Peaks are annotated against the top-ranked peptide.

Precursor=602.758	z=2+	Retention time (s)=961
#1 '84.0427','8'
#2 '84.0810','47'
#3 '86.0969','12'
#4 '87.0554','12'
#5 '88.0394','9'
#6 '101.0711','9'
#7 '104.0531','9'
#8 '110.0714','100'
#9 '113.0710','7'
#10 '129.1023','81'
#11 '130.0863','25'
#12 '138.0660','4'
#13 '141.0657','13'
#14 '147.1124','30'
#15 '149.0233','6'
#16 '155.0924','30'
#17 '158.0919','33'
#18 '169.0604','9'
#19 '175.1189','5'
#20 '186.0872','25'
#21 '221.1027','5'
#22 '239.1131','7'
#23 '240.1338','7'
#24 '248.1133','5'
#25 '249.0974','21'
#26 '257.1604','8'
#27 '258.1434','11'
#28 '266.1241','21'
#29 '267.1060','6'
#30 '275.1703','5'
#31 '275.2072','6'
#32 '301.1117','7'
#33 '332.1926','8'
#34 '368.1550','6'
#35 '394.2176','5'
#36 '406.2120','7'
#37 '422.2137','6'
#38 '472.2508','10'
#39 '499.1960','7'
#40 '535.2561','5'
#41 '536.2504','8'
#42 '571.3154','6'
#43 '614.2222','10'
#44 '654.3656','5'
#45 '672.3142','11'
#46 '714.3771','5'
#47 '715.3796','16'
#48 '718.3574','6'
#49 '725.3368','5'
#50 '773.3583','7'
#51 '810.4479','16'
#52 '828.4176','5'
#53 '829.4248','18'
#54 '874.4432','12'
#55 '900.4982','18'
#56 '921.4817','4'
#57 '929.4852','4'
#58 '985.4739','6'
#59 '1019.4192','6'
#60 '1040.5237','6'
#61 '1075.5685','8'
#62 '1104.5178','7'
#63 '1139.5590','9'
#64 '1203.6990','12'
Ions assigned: E-H2O immonium (84.0427) | K-NH3 immonium (84.0810) | a1 (87.0554) | D immonium (88.0394) | Q immonium (101.0711) | M immonium (104.0531) | H immonium (110.0714) | y1-H2O (129.1023) | y1-NH3 (130.0863) | y1 (147.1124) | a2 (158.0919) | b2-NH3 (169.0604) | b2 (186.0872) | y2-H2O (257.1604) | y2-NH3 (258.1434) | y2 (275.1703) | b3 (301.1117) | internal THE (368.1550) | y3 (406.2120) | internal MTHE (499.1960) | y4 (535.2561) | y5 (672.3142) | y6 (773.3583) | y8 (1019.4192)
Plausible peptides: {"NADMTHEMQK": "secure"}
Modifications: none | Monoisotopic mass: 1203.5012 Da | Explained intensity: 56% | Backbone bonds with an ion: 8 of 9 | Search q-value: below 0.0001 | Measured neutral mass: 1203.501 Da | Residues whose order the peaks leave open: N1-A2

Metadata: The sample is from Schistosoma mansoni. Protease: trypsin.